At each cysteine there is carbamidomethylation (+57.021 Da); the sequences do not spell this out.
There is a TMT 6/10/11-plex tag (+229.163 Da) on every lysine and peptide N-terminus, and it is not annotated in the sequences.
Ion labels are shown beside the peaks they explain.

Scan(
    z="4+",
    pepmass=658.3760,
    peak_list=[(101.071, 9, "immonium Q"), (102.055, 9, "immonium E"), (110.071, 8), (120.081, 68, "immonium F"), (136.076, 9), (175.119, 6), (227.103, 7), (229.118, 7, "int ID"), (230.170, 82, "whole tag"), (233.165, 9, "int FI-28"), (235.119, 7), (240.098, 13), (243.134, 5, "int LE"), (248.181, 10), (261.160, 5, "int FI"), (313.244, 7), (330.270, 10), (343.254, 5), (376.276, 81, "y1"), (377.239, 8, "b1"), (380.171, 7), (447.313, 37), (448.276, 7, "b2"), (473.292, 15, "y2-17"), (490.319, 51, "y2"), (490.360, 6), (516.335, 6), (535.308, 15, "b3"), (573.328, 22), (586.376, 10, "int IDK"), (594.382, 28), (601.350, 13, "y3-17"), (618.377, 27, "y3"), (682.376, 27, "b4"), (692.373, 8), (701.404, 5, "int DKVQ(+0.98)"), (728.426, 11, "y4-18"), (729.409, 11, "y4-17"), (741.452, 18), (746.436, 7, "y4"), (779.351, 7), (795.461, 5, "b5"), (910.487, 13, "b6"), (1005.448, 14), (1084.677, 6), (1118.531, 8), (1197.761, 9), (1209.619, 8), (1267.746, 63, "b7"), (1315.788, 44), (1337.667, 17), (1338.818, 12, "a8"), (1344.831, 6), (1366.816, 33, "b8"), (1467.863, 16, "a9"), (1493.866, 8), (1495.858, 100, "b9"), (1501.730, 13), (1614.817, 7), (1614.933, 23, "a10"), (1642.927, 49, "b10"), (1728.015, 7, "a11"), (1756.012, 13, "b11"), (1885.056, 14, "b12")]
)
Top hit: FASFIDKVQ(+0.98)FLEQQNK
Match probability: 0.98
Mods: deamidation on Q9; Chemical formula: C114[13C]12H195N24[15N]3O33; Theoretical neutral mass: 2629.4724 Da; Mass error: +0.9 ppm; Bond coverage: 15 of 15; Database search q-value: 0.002; Protein: Keratin, type II cytoskeletal 4 (KRT4, P19013); Species: Homo sapiens; Measured neutral mass: 2629.475 Da; Residues whose order the peaks leave open: none

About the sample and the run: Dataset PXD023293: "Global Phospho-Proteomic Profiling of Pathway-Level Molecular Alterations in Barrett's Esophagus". The sample was taken from Homo sapiens. Biopsies lysed in 8 M urea, homogenized, reduced/alkylated, trypsin digested, TMT-11plex labelled and pooled; offline reverse-phase fractionation (discovery cohort); TiO2 phosphopeptide enrichment; Easy nLC 1200 nanoflow LC on Q Exactive HF-X, HCD; MaxQuant search. The sample: material: esophageal biopsy; multiplexed: Barrett's esophagus, paired adjacent normal and non-Barrett's control biopsies. Proteolytic enzyme: trypsin. Which instrument? Q Exactive HF-X. The software merged each recognised isotope cluster into one peak at charge 1.